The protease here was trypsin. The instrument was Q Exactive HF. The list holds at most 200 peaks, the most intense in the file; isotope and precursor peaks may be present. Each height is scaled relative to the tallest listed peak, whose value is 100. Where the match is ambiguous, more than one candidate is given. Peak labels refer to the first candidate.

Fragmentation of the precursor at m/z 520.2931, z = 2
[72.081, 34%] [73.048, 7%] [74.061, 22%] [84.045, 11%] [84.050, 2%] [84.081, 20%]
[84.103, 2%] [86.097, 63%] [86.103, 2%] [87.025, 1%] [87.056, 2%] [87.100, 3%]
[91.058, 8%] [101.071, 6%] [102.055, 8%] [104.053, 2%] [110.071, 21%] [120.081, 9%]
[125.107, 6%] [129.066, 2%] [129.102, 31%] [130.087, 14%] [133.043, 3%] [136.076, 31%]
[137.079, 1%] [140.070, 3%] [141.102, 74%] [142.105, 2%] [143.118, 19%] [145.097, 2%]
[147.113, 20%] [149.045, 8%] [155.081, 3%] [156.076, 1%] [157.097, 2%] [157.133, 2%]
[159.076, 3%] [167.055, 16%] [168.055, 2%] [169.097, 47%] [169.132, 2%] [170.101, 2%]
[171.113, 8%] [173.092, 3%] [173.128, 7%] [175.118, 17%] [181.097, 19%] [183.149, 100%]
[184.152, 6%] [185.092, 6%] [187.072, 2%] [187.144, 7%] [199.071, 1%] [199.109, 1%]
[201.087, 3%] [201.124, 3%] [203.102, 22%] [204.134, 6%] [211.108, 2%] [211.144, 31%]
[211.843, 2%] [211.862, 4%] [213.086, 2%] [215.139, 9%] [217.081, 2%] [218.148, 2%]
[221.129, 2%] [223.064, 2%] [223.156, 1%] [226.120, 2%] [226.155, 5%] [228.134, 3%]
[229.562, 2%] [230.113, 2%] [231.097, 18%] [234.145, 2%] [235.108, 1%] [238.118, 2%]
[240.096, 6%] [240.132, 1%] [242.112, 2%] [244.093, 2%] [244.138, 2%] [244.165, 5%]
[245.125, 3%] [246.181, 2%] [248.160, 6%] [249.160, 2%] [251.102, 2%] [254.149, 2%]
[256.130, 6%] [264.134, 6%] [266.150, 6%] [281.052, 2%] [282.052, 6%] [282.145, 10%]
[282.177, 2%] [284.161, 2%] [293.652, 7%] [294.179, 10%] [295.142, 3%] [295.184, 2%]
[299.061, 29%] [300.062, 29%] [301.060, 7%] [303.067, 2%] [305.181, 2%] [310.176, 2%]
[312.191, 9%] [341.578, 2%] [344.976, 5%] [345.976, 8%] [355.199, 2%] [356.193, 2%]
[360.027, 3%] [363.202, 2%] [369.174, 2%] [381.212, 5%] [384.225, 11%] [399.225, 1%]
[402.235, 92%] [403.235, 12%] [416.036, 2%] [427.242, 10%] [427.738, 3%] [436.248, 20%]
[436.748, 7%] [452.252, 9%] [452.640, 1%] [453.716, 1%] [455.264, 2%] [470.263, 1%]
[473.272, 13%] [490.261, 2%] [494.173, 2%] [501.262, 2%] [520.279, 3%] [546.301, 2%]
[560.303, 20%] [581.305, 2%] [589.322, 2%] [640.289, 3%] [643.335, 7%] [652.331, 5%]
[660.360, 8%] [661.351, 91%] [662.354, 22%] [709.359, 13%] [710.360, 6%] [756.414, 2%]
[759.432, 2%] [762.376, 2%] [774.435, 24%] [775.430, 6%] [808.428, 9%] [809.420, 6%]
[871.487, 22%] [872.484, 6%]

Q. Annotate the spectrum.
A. int. PI-CO 183.149 | y4 402.235 | y7 661.351 | a2 141.102 | immonium L/I 86.097 | b2 169.097 | int. PI 211.144 | y1-H2O 129.102 | y8 774.435 | y9 871.487 | y7 M+1 662.354 | immonium T 74.061 | y1 147.113 | immonium K-NH3 84.081 | y9²⁺ 436.248 | y6 560.303 | y1-NH3 130.087 | y5 473.272 | y4 M+1 403.235 | y4-H2O 384.225 | int. PIT-H2O 294.179 | y9-H2O²⁺ 427.242 | int. PIT 312.191 | int. IT 215.139 | y9²⁺ M+1 436.748 | int. IT-CO 187.144 | y7-H2O 643.335 | y9 M+1 872.484 | int. SAP 256.130 | int. PI-CO M+1 184.152 | b3 266.150 | y2 248.160 | int. PG 155.081 | int. SA 159.076 | y9-NH3²⁺ 427.738 | y5-H2O²⁺ 228.134 | y2 M+1 249.160 | y3 305.181 | int. SAP-H2O 238.118 | b2 M+1 170.101 | y5-H2O 455.264 | a2 M+1 142.105 | int. PIT-H2O M+1 295.184 | int. APG 226.120 | int. PITSA 470.263 | int. PITS 399.225

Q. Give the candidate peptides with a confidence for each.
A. {"PAPITSAPGTK": "99%"}

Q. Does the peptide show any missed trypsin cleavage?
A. Missed sites: 0.

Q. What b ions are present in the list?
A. b2 and b3.